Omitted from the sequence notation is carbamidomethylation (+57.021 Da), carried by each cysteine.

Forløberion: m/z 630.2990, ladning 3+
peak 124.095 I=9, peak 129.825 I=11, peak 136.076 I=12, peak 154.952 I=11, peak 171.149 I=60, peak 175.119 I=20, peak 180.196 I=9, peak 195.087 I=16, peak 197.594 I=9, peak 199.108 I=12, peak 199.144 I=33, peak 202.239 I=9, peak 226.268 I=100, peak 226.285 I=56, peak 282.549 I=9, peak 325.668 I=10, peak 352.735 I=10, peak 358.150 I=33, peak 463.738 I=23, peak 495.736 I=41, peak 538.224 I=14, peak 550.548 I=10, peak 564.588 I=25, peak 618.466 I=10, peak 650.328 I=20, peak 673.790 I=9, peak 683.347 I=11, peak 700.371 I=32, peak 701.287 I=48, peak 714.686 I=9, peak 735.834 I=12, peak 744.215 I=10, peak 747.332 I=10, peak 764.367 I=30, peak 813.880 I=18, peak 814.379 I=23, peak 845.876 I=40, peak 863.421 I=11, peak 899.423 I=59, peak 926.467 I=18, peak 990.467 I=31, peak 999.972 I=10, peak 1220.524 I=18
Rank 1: VVYGHLDDPENAEM(+15.99)KR 0.90
Mods: oxidation on M14
Formula: C80H125N23O28S
Calculated monoisotopic mass: 1887.8785 Da
Mass error: -1.8 ppm
Matched intensity: 56%
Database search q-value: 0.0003
Protein match: Aconitate hydratase, mitochondrial (CHLRE_01g042750v5, A0A2K3E7I5)
Protein positions: 100-115
Organism: Chlamydomonas reinhardtii
Measured neutral mass: 1887.875 Da
Order taken from the database: Y3-G4, H5-L6, P9-E10, A12-K15
Peak annotations: 171.15: a2; 899.42: b8; 495.74: y8++; 845.88: y14++; 199.14: b2; 358.15: int. YGH; 700.37: y6-CH4SO; 990.47: y8; 764.37: y6; 814.38: y14-CH4SO++ M+1; 463.74: y8-CH4SO++; 175.12: y1; 650.33: y5; 1220.52: y10; 926.47: y8-CH4SO; 813.88: y14-CH4SO++; 195.09: int. GH; 136.08: Imm-Y; 735.83: y12++; 325.67: y5++

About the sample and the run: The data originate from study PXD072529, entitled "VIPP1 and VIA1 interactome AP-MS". Species in the dataset: Synechocystis sp. PCC 6803 and Chlamydomonas reinhardtii. The study identifies interaction partners of the chloroplast protein VIA1 and the thylakoid remodelling factor VIPP1, using FLAG and anti-VIPP1 co-immunoprecipitation with mass spectrometry in Chlamydomonas reinhardtii under standard and high light, in wild type and via1 backgrounds, with bead-only or untagged controls. A FLAG IP of a tagged VIA1 ortholog in Synechocystis sp. PCC 6803 tests conservation. Sample details: extract: co-immunoprecipitation eluate, in-gel trypsin digest. Cleaved with trypsin. Precursors were fragmented using HCD.